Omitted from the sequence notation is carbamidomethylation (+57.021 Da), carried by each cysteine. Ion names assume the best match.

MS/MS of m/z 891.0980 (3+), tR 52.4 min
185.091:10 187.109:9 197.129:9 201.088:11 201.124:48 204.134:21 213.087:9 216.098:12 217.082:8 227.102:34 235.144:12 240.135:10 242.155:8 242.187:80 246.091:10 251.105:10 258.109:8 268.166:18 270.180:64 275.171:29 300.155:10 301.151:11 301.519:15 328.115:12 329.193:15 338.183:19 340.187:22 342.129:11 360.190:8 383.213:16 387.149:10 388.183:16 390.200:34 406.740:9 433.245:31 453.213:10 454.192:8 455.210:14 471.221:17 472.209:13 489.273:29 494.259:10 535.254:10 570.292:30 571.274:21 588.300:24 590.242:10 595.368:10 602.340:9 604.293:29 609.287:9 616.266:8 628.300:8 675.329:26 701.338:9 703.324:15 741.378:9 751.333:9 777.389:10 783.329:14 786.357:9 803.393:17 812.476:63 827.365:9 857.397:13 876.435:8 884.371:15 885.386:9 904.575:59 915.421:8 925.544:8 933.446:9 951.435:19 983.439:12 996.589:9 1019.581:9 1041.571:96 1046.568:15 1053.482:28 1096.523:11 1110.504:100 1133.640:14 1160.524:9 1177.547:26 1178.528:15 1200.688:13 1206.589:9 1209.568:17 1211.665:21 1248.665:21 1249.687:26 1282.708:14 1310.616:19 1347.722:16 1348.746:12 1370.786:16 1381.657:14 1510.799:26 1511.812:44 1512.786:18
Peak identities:
1110.504	y11
201.124	b2
390.200	y4
570.292	b6-H2O
275.171	y3
489.273	y5
604.293	y6
1053.482	y10
675.329	y7
1177.547	b11
588.300	b6
340.187	internal PEI
571.274	b6-NH3
204.134	y2
951.435	b9
1310.616	y13
471.221	b5-H2O
803.393	y8
1209.568	y12
388.183	internal VSSN
1381.657	y14
472.209	b5-NH3
301.151	internal SNV
342.129	internal DPE
1160.524	b11-NH3
187.109	y2-NH3
786.357	y8-NH3
933.446	b9-H2O
Putative peptide: TVSSNVFTDPEIATVGYSQADVDAGK (confidence 99%)
Modifications: none
Error: +2.3 ppm
Share of listed intensity explained: 35%
Order taken from the database: T1-V2, S3-V6, F7-D9, P10-E11, Y17-S18, G25-K26
Looks chimeric with: AEADLAGLPADVSQVAVR, 2+, precursor 891.48. Ions: b2 201.088, b4 387.149, b8 741.378, y10 1041.571, y13 1282.708

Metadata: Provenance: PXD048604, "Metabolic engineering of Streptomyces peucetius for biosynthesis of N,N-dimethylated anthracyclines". The origin of the sample is Streptomyces peucetius subsp. caesius. The peptides come from proteins digested with trypsin. Instrument: Q Exactive HF; fragmentation: HCD.